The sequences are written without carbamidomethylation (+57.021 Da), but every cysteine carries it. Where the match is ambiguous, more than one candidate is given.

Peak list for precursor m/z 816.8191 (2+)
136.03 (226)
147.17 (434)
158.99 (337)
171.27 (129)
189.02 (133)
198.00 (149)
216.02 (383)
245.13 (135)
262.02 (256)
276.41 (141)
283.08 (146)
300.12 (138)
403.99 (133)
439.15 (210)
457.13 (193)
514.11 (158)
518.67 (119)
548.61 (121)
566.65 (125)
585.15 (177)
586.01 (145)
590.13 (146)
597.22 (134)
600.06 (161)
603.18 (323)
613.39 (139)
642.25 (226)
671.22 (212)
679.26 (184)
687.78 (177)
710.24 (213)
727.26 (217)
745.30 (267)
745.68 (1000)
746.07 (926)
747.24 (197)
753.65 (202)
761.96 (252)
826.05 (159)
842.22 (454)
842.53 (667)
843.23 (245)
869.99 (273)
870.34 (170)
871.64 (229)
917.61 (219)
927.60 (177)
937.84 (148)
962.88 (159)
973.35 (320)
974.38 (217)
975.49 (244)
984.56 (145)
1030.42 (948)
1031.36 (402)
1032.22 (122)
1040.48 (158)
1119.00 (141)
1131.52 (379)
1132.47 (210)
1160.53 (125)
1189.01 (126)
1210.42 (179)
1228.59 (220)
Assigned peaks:
  136.03 imm(Y)
  147.17 y1
  439.15 y3
  585.15 b5-H2O
  603.18 b5
  642.25 b6-H2O
  710.24 y5-NH3
  727.26 y5
  842.53 y6
  973.35 y7
  974.38 y7 isotope
  1030.42 y8
  1031.36 y8 isotope
  1131.52 y9
  1132.47 y9 isotope
Top hit: [-17.0265]-QEFNTGMDQCYEK
Assignment confidence: 0.99
Could also be: nothing close
Formula: C68H97N17O26S2
Precursor neutral mass: 1631.624 Da

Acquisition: The sample was taken from Arabidopsis thaliana. Conditions of this sample: material: seedlings (2-week-old); extract: anti-GFP immunoprecipitate. Proteins were proteolysed with trypsin. Analysis was carried out on Orbitrap Fusion. Fragments were measured at unit resolution, so match them within 0.5 m/z.